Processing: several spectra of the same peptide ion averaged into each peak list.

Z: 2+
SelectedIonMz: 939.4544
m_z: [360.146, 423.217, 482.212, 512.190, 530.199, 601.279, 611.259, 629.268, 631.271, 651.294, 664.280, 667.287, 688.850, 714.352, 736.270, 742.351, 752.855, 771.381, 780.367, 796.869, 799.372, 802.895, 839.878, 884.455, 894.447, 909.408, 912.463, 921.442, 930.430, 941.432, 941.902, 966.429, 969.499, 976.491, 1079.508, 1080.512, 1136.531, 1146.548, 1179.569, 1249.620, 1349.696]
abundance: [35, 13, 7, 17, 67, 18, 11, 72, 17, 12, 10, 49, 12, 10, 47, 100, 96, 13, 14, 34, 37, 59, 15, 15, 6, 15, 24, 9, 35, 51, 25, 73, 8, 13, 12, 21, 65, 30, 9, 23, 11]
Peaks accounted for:
742.351	b7
966.429	y8
629.268	b6
530.199	b5
1136.531	y10
667.287	y5
799.372	b8
930.430	parent-H2O++
912.463	b9
1249.620	y11
1080.512	b11-H2O
601.279	a6
512.190	b5-H2O
909.408	y7
884.455	a9
780.367	y6
771.381	a8
423.217	y3
1079.508	y9
611.259	b6-H2O
714.352	a7
894.447	b9-H2O
Peptide call: N[Deamidated]GVEEVLGLGELN[Deamidated]EFEK
Reliability: almost certain
Modified residues: deamidation on N1 and deamidation on N13
Calculated monoisotopic mass: 1876.8942 Da
Intensity explained: 59%
Backbone bonds with an ion: 9 of 16
Residues whose order the peaks leave open: N1-E5, N13-E14, F15-K17

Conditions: The sample analysed here came from Zea mays. Fragmentation type: CID.